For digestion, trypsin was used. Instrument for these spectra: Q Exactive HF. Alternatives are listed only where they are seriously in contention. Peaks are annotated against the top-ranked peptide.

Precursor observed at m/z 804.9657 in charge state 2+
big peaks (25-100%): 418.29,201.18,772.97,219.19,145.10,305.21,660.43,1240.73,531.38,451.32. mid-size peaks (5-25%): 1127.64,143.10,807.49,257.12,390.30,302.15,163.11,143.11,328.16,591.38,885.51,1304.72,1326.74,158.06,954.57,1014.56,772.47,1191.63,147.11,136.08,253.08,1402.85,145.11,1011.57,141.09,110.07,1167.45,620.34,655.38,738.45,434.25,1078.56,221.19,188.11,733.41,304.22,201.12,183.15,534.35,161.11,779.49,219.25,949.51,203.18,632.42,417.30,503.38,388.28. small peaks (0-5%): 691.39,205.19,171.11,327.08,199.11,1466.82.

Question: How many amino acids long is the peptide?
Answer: 8 residues in total.

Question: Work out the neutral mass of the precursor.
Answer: The m/z less the proton mass (1.00728), all multiplied by 2, is 1607.917 Da.

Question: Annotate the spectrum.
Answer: [(451.32, "y1"), (655.38, "y3"), (949.51, "y5"), (1078.56, "y6"), (1191.63, "y7"), (418.29, "b1"), (531.38, "b2"), (660.43, "b3"), (807.49, "b4"), (954.57, "b5"), (1011.57, "b6"), (591.38, "y3-CH4SO"), (738.45, "y4-CH4SO"), (885.51, "y5-CH4SO"), (1014.56, "y6-CH4SO"), (1127.64, "y7-CH4SO"), (390.30, "a1"), (503.38, "a2"), (632.42, "a3"), (772.97, "prec-CH4SO++"), (305.21, "tag ion")]

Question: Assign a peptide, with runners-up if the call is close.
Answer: [iTRAQ8plex]-ILEFFGM[Oxidation]K[iTRAQ8plex], probability 99%

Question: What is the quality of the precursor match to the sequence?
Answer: Computed m/z 804.9676, giving -2.4 ppm error.

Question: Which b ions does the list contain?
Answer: b1, b2, b3, b4, b5 and b6.

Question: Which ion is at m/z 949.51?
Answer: The peak at m/z 949.51 belongs to y5, i.e. the last 5 residues (FFGMK), charge 1+.

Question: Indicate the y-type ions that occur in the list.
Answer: y1, y3, y5, y6 and y7.